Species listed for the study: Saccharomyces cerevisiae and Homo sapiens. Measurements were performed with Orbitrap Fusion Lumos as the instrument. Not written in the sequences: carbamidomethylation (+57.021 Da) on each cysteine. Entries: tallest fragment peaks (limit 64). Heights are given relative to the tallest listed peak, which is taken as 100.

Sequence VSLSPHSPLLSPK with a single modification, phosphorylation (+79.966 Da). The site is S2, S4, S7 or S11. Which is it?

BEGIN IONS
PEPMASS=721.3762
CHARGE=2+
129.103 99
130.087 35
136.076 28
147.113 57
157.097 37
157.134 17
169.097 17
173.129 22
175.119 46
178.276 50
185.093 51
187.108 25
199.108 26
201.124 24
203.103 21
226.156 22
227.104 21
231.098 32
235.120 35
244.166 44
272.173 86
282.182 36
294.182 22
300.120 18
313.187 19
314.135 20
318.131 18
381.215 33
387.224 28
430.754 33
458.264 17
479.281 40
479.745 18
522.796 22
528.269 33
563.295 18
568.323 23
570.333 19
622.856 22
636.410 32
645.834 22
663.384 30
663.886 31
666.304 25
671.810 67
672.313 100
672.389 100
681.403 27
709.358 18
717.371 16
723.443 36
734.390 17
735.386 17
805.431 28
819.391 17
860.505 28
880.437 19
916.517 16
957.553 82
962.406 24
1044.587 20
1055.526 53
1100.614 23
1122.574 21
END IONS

Supporting ion data: y6 at 734.390 and b8 at 805.431. Fit: S11, not S7. Ion evidence (y9^2 at 528.269, b8 at 805.431 and y9 at 1055.526) fits S11, not S4. The signal assigned to y9^2 at 528.269, b8 at 805.431 and y9 at 1055.526 is compatible with S11 and not with S2. S11 bears the modification, and the peptide is VSLSPHSPLLS[Phospho]PK.

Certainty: confident
Fragment assignments: precursor-H3PO4^2 = 672.389; y1-H2O = 129.103; y9-H3PO4 = 957.553; y1 = 147.113; y9 = 1055.526; int(SP) = 185.093; y2 = 244.166; y9-H3PO4^2 = 479.281; int(SP-CO) = 157.097; y7-H3PO4 = 723.443; b3-H2O = 282.182; int(PH) = 235.120; y1-NH3 = 130.087; y8-H3PO4^2 = 430.754; y9^2 = 528.269; y6-H3PO4 = 636.410; b8 = 805.431; y8-H3PO4 = 860.505; b4 = 387.224; b2 = 187.108; int(SL) = 201.124; b11-H3PO4 = 1100.614; y12-H3PO4^2 = 622.856; int(SL-CO) = 173.129; y2-H2O = 226.156; y10-H3PO4^2 = 522.796; y10-H3PO4 = 1044.587; y3-H3PO4 = 313.187; y8^2 = 479.745; b2-H2O = 169.097; y6 = 734.390; y6-NH3 = 717.371